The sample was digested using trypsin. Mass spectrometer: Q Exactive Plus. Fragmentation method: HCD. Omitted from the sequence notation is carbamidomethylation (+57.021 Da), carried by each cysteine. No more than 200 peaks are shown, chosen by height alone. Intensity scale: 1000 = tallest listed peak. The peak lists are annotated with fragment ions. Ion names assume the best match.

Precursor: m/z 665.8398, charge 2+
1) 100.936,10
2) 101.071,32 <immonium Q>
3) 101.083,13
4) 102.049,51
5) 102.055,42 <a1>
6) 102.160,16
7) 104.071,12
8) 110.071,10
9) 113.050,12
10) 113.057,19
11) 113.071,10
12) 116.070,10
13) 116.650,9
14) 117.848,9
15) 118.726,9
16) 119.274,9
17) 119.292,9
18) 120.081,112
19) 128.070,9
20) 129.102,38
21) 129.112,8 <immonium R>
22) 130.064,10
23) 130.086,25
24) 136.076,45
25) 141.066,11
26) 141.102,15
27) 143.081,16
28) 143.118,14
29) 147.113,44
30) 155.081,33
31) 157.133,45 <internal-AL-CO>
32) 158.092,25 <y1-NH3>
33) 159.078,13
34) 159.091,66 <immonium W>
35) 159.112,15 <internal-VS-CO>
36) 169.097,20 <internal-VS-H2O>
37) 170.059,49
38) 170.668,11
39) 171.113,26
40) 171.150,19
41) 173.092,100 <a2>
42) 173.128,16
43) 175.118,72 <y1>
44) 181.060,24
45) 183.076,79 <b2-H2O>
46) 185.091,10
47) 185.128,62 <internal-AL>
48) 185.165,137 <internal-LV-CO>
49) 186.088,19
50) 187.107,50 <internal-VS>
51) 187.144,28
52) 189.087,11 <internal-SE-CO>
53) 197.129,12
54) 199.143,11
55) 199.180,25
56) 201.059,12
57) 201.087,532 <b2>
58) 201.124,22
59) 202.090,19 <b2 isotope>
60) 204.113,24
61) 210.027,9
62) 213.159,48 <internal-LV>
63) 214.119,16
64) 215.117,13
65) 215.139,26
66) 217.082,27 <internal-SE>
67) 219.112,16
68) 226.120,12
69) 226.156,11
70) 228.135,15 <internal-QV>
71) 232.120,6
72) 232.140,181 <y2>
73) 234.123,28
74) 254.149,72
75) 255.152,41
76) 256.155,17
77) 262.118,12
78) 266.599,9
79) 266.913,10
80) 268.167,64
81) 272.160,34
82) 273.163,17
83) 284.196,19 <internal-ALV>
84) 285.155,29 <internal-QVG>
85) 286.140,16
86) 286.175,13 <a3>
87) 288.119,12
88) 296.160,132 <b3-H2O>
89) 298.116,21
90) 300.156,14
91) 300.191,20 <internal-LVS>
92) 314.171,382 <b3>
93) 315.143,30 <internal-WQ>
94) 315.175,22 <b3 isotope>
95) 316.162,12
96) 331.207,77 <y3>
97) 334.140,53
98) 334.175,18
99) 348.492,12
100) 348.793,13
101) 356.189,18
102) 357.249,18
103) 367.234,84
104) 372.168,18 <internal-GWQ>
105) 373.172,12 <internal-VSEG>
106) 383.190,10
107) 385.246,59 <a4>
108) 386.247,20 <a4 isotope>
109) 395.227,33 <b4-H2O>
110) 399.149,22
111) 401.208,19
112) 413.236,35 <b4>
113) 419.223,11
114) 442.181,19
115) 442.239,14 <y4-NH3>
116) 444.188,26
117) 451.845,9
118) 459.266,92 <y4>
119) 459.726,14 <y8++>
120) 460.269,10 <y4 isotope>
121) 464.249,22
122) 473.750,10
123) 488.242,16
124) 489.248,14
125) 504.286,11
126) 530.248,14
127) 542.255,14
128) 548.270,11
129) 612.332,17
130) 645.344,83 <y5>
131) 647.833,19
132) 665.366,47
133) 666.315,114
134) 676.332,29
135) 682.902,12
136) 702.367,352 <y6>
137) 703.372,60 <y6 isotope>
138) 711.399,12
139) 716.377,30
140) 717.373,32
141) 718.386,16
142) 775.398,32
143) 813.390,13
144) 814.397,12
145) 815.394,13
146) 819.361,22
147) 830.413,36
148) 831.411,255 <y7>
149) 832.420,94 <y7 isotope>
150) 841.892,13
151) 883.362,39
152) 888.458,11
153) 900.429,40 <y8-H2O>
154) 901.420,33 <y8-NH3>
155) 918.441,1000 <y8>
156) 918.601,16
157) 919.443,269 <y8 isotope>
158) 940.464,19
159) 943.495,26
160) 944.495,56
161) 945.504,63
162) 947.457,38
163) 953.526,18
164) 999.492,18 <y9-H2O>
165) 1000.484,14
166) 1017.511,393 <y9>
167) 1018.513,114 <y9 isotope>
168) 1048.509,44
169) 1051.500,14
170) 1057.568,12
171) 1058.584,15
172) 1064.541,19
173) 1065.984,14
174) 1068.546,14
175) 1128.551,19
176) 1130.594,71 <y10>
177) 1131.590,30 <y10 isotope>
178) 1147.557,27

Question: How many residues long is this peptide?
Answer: Peptide length = 12 residues.

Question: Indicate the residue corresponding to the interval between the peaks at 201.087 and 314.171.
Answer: Gap: 113.084 | Match: leucine or isoleucine (L/I) | Residue mass: 113.084

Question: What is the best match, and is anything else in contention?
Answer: EALVSEGWQVGR, 0.99

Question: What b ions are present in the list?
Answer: b2, b3 and b4.